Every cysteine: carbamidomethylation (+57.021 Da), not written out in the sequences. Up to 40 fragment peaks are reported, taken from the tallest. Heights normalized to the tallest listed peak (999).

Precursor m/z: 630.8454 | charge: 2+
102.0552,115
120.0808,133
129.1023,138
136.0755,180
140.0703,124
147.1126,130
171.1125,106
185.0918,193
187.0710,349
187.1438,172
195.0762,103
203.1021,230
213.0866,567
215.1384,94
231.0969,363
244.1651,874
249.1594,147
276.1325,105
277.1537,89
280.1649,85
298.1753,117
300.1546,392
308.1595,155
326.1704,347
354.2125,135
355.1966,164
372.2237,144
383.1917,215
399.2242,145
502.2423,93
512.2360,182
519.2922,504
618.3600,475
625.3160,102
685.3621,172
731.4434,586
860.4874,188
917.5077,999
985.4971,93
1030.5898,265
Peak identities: 917.5077 (y8) | 244.1651 (y2) | 731.4434 (y6) | 213.0866 (b2-H2O) | 519.2922 (y4) | 618.3600 (y5) | 300.1546 (internal IGE) | 231.0969 (b2) | 187.0710 (internal GE) | 326.1704 (b3-H2O) | 1030.5898 (y9) | 203.1021 (a2) | 383.1917 (b4-H2O) | 860.4874 (y7) | 512.2360 (b5-H2O) | 187.1438 (internal TI-CO) | 355.1966 (y3-NH3) | 399.2242 (internal GELV) | 372.2237 (y3) | 129.1023 (y1-H2O) | 354.2125 (y3-H2O) | 120.0808 (F immonium) | 147.1126 (y1) | 102.0552 (a1) | 171.1125 (internal IG) | 276.1325 (internal FQ) | 625.3160 (b6-H2O) | 215.1384 (internal TI)
Sequence: ETIGELVFQPK
Reliability: confident
Not ruled out: none found
Elemental formula: C58H93N13O18
Monoisotopic mass: 1259.6762 Da
Share of listed intensity explained: 84%
Cleavages seen: 9 of 10
Neutral mass: 1259.676 Da
Order not shown by the fragments: E1-T2

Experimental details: Source organism: Marchantia polymorpha. Cleaved with trypsin. The spectra come from Q Exactive Plus, and fragmentation was by HCD.